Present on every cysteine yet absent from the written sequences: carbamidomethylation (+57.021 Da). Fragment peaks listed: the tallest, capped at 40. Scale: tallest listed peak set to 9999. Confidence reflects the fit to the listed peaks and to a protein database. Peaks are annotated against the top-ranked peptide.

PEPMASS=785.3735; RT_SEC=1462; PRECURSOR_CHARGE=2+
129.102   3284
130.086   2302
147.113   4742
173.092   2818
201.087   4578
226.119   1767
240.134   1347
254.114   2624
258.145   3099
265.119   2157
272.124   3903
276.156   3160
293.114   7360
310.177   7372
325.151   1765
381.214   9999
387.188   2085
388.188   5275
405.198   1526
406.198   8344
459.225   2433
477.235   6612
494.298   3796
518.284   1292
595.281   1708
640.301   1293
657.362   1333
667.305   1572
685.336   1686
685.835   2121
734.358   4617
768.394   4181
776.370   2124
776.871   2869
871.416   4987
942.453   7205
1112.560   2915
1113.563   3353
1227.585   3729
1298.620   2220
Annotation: 129.102 [y1-H2O] | 130.086 [y1-NH3] | 147.113 [y1] | 173.092 [a2] | 201.087 [b2] | 254.114 [b3-H2O] | 258.145 [y2-H2O] | 272.124 [b3] | 276.156 [y2] | 325.151 [b4-H2O] | 387.188 [y3-H2O] | 405.198 [y3] | 518.284 [y4] | 685.336 [y13²⁺] | 685.835 [y13²⁺+i] | 734.358 [y6] | 776.370 [prec-H2O²⁺] | 776.871 [prec-H2O²⁺+i] | 871.416 [y7] | 942.453 [y8] | 1112.560 [y10] | 1113.563 [y10+i] | 1227.585 [y11] | 1298.620 [y12]
Hits:
1) EAAADGIAHSEIEEK: 99%
Modified residues: none
Precursor mass error: +0.4 ppm
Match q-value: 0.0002
Measured neutral mass: 1568.732 Da

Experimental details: The specimen is from Prevotella intermedia ATCC 25611 = DSM 20706. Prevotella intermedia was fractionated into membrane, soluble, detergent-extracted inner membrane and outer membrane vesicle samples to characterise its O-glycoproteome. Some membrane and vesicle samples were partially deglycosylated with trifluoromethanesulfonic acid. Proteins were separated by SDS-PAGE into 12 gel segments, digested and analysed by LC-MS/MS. Experimental condition: strain: ATCC 25611. The proteins had been digested by trypsin. Mass spectrometer: Orbitrap Fusion Lumos. Fragmentation method: HCD.